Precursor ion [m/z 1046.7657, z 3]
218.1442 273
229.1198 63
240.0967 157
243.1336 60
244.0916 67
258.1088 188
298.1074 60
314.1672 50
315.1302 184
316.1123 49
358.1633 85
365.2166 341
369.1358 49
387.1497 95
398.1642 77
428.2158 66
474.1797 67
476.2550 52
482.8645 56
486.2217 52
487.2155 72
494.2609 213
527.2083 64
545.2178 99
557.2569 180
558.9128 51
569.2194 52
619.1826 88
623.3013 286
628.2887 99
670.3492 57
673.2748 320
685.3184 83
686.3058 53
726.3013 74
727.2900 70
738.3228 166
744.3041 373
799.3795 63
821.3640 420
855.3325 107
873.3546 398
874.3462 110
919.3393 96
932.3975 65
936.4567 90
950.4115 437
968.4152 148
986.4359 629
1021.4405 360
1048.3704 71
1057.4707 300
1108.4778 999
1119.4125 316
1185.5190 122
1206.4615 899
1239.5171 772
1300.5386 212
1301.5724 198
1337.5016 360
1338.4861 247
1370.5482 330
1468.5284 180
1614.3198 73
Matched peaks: b3-H2O 240.0967, EI internal 243.1336, QD internal 244.0916, b3 258.1088, AEI internal 314.1672, AQD internal 315.1302, GEE internal 316.1123, y3 365.2166, b4-H2O 369.1358, b4 387.1497, b5 474.1797, y4-H2O 476.2550, y4 494.2609, b6-H2O 527.2083, b6 545.2178, y5 623.3013, b7 673.2748, b8-H2O 726.3013, b8-NH3 727.2900, y6 738.3228, b8 744.3041, y7-H3PO4 821.3640, b9-H2O 855.3325, b9 873.3546, y7 919.3393, y8-H3PO4 950.4115, b10-H2O 968.4152, b10 986.4359, y9-H3PO4 1021.4405, y8 1048.3704, b11 1057.4707, y10-H3PO4 1108.4778, y9 1119.4125, b12 1185.5190, y10 1206.4615, y11-H3PO4 1239.5171, b13 1300.5386, y11 1337.5016, y12-H3PO4 1370.5482, y12 1468.5284
Proposed peptide: AGEESAQAEIAQDLEQMMSAET[Phospho]DEEFAK
How sure: confident
Modified residues: phosphorylation on T22
Molecular formula: C125H197N32O56PS2
Calculated monoisotopic mass: 3137.2730 Da
Precursor mass error: +0.7 ppm
Intensity explained: 81%
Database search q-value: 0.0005
From protein: EDC4-like protein pdc1 beta-propeller domain-containing protein (SMACR_04128, A0A8S8ZG54)
Residues: 451-478
Neutral mass: 3137.275 Da

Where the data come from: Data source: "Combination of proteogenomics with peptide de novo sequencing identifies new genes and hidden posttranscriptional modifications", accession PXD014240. Species of origin: Sordaria macrospora. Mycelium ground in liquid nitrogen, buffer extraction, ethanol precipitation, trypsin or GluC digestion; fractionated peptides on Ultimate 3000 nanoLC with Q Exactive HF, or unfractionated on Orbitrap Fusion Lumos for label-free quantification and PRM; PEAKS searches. Sample conditions: strain: R19027 (wild type); genotype: wild type; genome: PRJNA391581; material: mycelium; time: 7 days; medium: BMM liquid medium; method: trypsin digestion, pH 8. Enzymatic digestion was performed using trypsin.